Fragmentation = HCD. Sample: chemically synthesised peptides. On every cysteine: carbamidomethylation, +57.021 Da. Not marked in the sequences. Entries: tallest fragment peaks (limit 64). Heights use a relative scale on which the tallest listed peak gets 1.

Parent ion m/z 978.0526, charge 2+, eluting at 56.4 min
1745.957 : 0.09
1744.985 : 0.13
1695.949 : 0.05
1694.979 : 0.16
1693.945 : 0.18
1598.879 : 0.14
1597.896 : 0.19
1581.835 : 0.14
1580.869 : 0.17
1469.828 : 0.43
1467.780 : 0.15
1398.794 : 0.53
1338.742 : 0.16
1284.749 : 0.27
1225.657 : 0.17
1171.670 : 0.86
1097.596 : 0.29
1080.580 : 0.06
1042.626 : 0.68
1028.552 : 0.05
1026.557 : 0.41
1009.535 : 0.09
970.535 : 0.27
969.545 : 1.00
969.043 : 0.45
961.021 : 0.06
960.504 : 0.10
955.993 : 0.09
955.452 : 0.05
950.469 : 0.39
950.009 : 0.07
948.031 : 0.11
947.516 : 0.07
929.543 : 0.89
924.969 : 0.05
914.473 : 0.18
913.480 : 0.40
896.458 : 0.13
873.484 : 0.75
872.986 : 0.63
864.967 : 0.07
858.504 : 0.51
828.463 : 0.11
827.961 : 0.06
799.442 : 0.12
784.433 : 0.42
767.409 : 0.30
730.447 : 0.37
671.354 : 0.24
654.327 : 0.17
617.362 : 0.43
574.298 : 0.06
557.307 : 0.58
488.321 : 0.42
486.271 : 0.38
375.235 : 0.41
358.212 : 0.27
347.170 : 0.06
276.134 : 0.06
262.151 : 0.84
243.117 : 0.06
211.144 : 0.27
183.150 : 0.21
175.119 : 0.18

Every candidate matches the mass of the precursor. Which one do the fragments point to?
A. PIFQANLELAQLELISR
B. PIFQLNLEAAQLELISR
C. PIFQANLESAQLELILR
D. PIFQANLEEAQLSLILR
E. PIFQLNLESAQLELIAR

Answer: A
b and y ions matched in the spectrum: 30 for A, 23 for B, 18 for C, 18 for D and 10 for E.

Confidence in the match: confident
Peak labels: y_1 (175.12), y_2 (262.15), y_3 (375.24), y_4 (488.32), y_5 (617.36), y_6 (730.45), y_7 (858.50), y_8 (929.54), y_9 (1042.63), y_10 (1171.67), y_11 (1284.75), y_12 (1398.79), y_13 (1469.83), y_14 (1597.90), y_14 2+ (799.44), y_15 2+ (872.99), b_2 (211.14), b_3 (358.21), b_4 (486.27), b_5 (557.31), b_6 (671.35), b_7 (784.43), b_8 (913.48), b_9 (1026.56), b_10 (1097.60), b_11 (1225.66), b_12 (1338.74), b_13 (1467.78), b_14 (1580.87), b_15 (1693.95), b_6-NH3 (654.33), b_7-NH3 (767.41), b_8-NH3 (896.46), b_9-NH3 (1009.54), b_10-NH3 (1080.58), a_2 (183.15), prec-H2O 2+ (969.04), prec-NH3 2+ (969.55), internal FQ (276.13), internal FQA (347.17), y_15 2+ isotope (873.48)